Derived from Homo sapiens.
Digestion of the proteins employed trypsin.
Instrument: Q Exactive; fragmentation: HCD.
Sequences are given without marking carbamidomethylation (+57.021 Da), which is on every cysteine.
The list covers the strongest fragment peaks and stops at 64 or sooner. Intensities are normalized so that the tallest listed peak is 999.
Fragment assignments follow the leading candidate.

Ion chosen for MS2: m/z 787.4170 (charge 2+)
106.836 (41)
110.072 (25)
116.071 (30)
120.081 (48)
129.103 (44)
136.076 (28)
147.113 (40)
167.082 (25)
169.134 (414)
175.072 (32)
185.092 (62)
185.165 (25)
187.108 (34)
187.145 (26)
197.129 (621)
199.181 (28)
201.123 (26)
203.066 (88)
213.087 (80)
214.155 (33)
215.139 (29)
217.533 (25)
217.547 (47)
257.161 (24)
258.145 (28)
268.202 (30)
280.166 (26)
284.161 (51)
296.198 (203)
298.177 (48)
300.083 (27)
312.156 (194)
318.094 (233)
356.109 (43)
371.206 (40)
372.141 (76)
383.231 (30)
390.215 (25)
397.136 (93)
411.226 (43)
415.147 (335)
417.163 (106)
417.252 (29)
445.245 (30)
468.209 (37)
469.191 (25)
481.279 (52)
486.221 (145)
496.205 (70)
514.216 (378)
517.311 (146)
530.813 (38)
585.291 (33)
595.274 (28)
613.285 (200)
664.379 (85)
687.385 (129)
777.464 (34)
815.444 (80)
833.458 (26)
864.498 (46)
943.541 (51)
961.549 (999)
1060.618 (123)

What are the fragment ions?
m/z 147.113: y1
m/z 517.311: y3
m/z 664.379: y4
m/z 777.464: y5
m/z 864.498: y6
m/z 961.549: y7
m/z 481.279: y7++
m/z 1060.618: y8
m/z 530.813: y8++
m/z 203.066: b2
m/z 318.094: b3
m/z 415.147: b4
m/z 514.216: b5
m/z 613.285: b6
m/z 129.103: y1-H2O
m/z 257.161: y2-H2O
m/z 258.145: y2-NH3
m/z 943.541: y7-H2O
m/z 300.083: b3-H2O
m/z 397.136: b4-H2O
m/z 496.205: b5-H2O
m/z 595.274: b6-H2O
m/z 175.072: a2
m/z 486.221: a5
m/z 585.291: a6
m/z 167.082: internal PS-H2O
m/z 169.134: internal PV-CO
m/z 185.092: internal PS
m/z 197.129: internal PV
m/z 201.123: internal SL
m/z 213.087: internal DP
m/z 280.166: internal PSL-H2O
m/z 284.161: internal VPS
m/z 296.198: internal PVV
m/z 298.177: internal PSL
m/z 312.156: internal DPV
m/z 371.206: internal K[+114.0429]Q
m/z 383.231: internal VVPS
m/z 390.215: internal FK[+114.0429]
m/z 411.226: internal DPVV
m/z 445.245: internal PSLF
m/z 687.385: internal PSLFK[+114.0429]
m/z 815.444: internal PSLFK[+114.0429]Q
m/z 120.081: imm(F)

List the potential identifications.
SDDPVVPSLFK[+114.0429]QK - near certain

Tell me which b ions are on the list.
b2, b3, b4, b5 and b6.

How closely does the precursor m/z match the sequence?
The m/z should be 787.4147 in theory, so the error is +3.0 ppm.

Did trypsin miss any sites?
No site was missed.